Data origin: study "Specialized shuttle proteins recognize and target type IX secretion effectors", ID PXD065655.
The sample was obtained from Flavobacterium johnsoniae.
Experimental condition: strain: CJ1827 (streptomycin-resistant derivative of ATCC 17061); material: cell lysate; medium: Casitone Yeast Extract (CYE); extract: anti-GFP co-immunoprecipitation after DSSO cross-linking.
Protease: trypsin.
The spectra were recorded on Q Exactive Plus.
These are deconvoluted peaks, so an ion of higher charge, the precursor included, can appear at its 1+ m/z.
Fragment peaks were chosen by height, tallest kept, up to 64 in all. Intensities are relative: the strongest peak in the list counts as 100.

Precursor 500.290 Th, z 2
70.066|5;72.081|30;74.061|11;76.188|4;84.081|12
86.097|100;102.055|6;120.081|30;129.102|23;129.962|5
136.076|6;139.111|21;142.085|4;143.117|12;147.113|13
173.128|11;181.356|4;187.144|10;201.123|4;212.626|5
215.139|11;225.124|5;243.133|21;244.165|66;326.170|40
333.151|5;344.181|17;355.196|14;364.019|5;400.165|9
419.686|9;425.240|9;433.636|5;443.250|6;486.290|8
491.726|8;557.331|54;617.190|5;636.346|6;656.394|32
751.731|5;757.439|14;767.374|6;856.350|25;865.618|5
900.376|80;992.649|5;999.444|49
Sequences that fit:
  [+27.9949]-TITVALEPK (0.80)
Neutral mass: 998.565 Da
Peaks accounted for:
70.066|5 [P immonium];72.081|30 [V immonium];74.061|11 [T immonium];76.188|4 [?];84.081|12 [K-17 immonium]
86.097|100 [L/I immonium];102.055|6 [a1];120.081|30 [?];129.102|23 [y1-18];129.962|5 [?]
136.076|6 [?];139.111|21 [?];142.085|4 [?];143.117|12 [?];147.113|13 [y1]
173.128|11 [TV-28 internal];181.356|4 [?];187.144|10 [?];201.123|4 [TV internal];212.626|5 [?]
215.139|11 [a2];225.124|5 [b2-18];243.133|21 [b2];244.165|66 [y2];326.170|40 [b3-18]
333.151|5 [?];344.181|17 [b3];355.196|14 [y3-18];364.019|5 [?];400.165|9 [?]
419.686|9 [?];425.240|9 [b4-18];433.636|5 [?];443.250|6 [b4];486.290|8 [y4]
491.726|8 [?];557.331|54 [y5];617.190|5 [?];636.346|6 [?];656.394|32 [y6]
751.731|5 [?];757.439|14 [y7];767.374|6 [?];856.350|25 [?];865.618|5 [?]
900.376|80 [?];992.649|5 [?];999.444|49 [?]